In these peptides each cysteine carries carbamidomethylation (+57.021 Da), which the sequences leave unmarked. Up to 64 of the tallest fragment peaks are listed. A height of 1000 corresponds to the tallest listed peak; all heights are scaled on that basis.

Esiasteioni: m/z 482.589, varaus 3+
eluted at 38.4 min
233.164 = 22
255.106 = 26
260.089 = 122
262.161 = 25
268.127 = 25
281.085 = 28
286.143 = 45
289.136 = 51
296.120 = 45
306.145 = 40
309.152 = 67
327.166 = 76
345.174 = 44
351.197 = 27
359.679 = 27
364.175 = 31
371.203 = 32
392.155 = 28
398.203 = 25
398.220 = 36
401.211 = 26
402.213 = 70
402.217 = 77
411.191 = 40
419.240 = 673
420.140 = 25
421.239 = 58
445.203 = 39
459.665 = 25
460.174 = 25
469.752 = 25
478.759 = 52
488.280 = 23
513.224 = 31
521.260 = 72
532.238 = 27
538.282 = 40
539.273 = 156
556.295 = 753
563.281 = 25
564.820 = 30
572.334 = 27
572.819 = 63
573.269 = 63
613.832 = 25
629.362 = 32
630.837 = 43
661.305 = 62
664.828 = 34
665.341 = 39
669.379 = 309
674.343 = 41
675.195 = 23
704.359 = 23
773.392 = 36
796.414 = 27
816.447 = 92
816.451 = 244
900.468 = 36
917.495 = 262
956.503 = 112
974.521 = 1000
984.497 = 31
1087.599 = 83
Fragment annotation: 974.521 is y8 | 556.295 is y4 | 419.240 is y3 | 669.379 is y5 | 917.495 is y7 | 816.451 is y6 | 539.273 is y4-NH3 | 260.089 is internal SDG | 956.503 is y8-H2O | 1087.599 is y9 | 402.213 is y3-NH3 | 572.819 is y10(2+) | 478.759 is y8-H2O(2+) | 306.145 is internal GTF | 665.341 is y12-NH3(2+) | 398.220 is internal FIH | 900.468 is y7-NH3 | 664.828 is y12-H2O(2+)
Proposed peptide: VSDGIGTFIHPFR, very strong
Formula: C67H100N18O18; Monoisotopic mass: 1444.7463 Da; Backbone bonds with an ion: 8 of 12; From protein: Hot dog superfamily thioesterase (CCNA_00361, A0A0H3C3E4); Organism: Caulobacter vibrioides

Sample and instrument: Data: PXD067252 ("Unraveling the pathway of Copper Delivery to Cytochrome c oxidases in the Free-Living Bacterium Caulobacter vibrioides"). The biological source of the sample is Caulobacter vibrioides NA1000. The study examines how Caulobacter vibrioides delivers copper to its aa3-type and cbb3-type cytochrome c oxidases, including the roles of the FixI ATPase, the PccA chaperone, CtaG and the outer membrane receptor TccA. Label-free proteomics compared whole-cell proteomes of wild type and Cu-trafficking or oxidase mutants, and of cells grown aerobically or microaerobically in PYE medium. The peptides result from digestion with trypsin. Instrument of acquisition: timsTOF Pro.